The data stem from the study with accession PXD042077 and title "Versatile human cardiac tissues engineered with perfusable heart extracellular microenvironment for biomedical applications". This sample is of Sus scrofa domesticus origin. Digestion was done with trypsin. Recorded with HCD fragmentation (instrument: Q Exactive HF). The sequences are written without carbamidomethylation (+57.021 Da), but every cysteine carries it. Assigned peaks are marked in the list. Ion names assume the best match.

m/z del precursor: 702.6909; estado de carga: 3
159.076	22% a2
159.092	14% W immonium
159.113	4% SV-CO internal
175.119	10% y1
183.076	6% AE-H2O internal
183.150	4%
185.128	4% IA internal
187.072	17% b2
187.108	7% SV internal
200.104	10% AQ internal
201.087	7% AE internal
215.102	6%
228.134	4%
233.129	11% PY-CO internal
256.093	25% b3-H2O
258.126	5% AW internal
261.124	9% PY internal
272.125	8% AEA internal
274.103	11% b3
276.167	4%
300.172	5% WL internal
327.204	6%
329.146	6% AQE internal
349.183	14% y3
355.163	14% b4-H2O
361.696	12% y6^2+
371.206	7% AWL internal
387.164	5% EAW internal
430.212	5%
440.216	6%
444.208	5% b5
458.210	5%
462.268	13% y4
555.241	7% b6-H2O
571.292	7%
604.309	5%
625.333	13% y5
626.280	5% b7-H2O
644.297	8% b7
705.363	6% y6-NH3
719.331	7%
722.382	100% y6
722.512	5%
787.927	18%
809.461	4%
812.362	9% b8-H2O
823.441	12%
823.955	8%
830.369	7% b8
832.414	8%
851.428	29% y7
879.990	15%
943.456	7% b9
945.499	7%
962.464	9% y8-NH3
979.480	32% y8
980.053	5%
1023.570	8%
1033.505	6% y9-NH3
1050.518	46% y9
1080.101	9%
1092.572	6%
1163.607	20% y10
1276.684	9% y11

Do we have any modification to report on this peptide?
No, none to report.

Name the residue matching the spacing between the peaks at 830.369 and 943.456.
For a gap of 113.087, the match is leucine or isoleucine (L/I), with residue mass 113.084.

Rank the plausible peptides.
DASVAEAWLIAQEPYLSSR
Estimated confidence: 0.99